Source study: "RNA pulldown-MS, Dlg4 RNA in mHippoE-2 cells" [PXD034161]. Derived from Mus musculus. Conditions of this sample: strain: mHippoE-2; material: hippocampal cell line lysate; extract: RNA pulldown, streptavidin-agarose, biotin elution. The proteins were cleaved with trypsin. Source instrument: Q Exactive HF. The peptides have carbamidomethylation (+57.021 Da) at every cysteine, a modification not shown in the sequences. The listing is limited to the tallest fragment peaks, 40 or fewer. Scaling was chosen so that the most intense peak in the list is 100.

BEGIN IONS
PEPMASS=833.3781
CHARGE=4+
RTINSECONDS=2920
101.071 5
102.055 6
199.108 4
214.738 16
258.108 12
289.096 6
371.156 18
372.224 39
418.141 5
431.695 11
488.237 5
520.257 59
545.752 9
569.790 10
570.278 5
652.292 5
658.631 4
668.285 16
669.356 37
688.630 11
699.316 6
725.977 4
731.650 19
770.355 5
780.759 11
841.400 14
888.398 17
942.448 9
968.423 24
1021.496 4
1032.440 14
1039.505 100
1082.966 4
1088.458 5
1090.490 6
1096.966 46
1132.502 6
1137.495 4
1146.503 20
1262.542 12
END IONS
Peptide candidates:
1. ERFHEYLDGDKQEGACQEVPTGDPAEPGAK - secure
Mods: only the fixed ones
Formula: C141H212N40O52S
Theoretical neutral mass: 3329.4895 Da
Precursor mass error: -1.9 ppm
Share of listed intensity explained: 88%
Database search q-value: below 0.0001
Measured neutral mass: 3329.483 Da
Residues whose order the peaks leave open: E1-H4, G9-D10, K11-A15, G22-D23, P24-E26, P27-K30
Assignments:
m/z 1039.505: y11
m/z 520.257: y11++
m/z 1096.966: b18++
m/z 372.224: y4
m/z 669.356: y7
m/z 968.423: b16++
m/z 1146.503: b19++
m/z 731.650: b18+++
m/z 371.156: int PTGD
m/z 888.398: b15++
m/z 1032.440: b17++
m/z 841.400: y9
m/z 1262.542: b10
m/z 258.108: int QE
m/z 688.630: b17+++
m/z 431.695: b6++
m/z 569.790: y12++
m/z 942.448: y10
m/z 545.752: b8++
m/z 1090.490: b8
m/z 699.316: b5
m/z 102.055: a1
m/z 289.096: int CQ
m/z 101.071: imm Q
m/z 1088.458: b18-NH3++
m/z 488.237: b7++
m/z 418.141: int CQE
m/z 570.278: b4
m/z 1137.495: b19-H2O++
m/z 1021.496: y11-H2O
m/z 199.108: int PT